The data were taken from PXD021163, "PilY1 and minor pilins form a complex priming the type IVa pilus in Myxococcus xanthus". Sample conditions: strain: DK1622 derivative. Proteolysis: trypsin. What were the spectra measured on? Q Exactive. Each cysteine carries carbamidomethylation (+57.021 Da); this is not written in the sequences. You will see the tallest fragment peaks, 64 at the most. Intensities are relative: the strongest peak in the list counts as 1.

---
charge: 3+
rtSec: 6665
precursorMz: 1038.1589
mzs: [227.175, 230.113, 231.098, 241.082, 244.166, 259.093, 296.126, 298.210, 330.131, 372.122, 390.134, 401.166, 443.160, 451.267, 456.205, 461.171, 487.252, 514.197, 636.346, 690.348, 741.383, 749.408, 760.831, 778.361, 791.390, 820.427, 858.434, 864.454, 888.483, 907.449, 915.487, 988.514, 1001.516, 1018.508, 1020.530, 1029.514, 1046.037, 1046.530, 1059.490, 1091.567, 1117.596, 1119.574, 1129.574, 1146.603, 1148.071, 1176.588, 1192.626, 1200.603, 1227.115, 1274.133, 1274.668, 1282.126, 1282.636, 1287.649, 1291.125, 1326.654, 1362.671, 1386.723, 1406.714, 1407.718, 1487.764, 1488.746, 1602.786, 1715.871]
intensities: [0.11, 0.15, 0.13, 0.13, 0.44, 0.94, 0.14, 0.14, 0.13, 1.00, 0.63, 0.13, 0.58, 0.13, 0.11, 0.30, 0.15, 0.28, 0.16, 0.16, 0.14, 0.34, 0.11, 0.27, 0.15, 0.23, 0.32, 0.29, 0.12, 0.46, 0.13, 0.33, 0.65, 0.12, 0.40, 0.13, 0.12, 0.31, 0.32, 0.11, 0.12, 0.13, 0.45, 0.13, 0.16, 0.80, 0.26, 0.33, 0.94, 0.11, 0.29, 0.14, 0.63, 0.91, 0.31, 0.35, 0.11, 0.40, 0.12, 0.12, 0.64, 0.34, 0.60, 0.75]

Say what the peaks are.
y3 +YLR	451.267
y5 +NA	636.346
y7 +DI	864.454
y8 +H	1001.516
y9 +Q	1129.574
y10 +A	1200.603
y11 +S	1287.649
y12 +V	1386.723
y13 +T	1487.764
y14 +D	1602.786
y15 +L	1715.871
y15++	858.434
y17++ +FI	988.514
y18++ +D	1046.037
y19++ +F	1119.574
y20++ +G	1148.071
y21++ +G	1176.588
y22++ +T	1227.115
y23++ +Q	1291.125
y24++ +A	1326.654
b2 +EE	259.093
b3 +M	390.134
b4 +A	461.171
y23-H2O++	1282.126
y23-NH3++	1282.636
b2-H2O	241.082
b3-H2O	372.122
b4-H2O	443.160
b5-H2O	514.197
a2	231.098
IL internal	227.175
QT internal	230.113
y18++ 13C	1046.530

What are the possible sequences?
EEMAAQTGGFDFILDTVSAQHDINAYLR
Chance of being right: 0.99

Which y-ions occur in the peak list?
y3, y5, y7, y8, y9, y10, y11, y12, y13, y14, y15, y17, y18, y19, y20, y21, y22, y23 and y24.

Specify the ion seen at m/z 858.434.
It is y15++ at m/z 858.434: the last 15 residues (LDTVSAQHDINAYLR), charge 2+.

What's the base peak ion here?
m/z 372.122 represents b3-H2O, namely the first 3 residues (EEM), charge 1+ after loss of water.

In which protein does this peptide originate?
Oxidoreductase, zinc-binding dehydrogenase family (MXAN_7323, Q1CVY7), residues 230 to 257.